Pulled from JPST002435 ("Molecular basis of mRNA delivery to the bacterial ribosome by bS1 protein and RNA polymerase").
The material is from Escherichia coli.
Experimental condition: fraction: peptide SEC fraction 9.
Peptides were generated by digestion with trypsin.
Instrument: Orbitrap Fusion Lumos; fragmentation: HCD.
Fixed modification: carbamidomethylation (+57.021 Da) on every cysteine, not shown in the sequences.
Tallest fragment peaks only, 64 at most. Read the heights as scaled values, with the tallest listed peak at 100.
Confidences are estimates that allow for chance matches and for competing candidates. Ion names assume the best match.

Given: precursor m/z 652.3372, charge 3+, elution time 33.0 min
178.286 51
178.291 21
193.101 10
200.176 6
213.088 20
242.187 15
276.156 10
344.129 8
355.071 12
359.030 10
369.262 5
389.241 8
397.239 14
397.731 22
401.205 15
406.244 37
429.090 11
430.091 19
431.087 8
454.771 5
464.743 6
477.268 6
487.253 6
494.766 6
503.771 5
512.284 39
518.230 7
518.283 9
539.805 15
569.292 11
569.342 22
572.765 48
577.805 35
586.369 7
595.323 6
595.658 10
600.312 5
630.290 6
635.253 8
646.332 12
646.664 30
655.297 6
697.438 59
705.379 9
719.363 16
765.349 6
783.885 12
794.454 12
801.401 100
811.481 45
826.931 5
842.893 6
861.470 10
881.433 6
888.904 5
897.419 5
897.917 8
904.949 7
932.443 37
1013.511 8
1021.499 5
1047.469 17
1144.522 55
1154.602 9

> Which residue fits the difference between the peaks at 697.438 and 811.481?
The peaks are 114.043 apart, matching asparagine (N) with residue mass 114.043.

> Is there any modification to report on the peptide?
Modifications to report: none.

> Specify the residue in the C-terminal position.
K, that is, lysine.

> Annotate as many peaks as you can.
276.156 is y2; 389.241 is y3; 518.283 is y4; 801.401 is y7; 401.205 is y7++; 932.443 is y8; 1047.469 is y9; 1144.522 is y10; 572.765 is y10++; 369.262 is b3; 569.342 is b5; 697.438 is b6; 811.481 is b7; 406.244 is b7++; 454.771 is b8++; 512.284 is b9++; 1154.602 is b10; 577.805 is b10++; 719.363 is b13++; 783.885 is b14++; 904.949 is b16++; 794.454 is b7-NH3; 397.239 is b7-H2O++; 397.731 is b7-NH3++; 503.771 is b9-NH3++; 569.292 is b10-NH3++; 646.332 is p-H2O+++; 646.664 is p-NH3+++; 213.088 is internal PD; 344.129 is internal PDM; 655.297 is internal PADELE

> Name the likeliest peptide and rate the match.
RLVAEKNPDMPADELEK [high]

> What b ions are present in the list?
b3, b5, b6, b7, b8, b9, b10, b13, b14 and b16.

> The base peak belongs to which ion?
m/z 801.401 = y7; the last 7 residues (PADELEK), charge 1+.

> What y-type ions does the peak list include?
y2, y3, y4, y7, y8, y9 and y10.

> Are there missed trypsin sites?
2 altogether: after R1 and K6.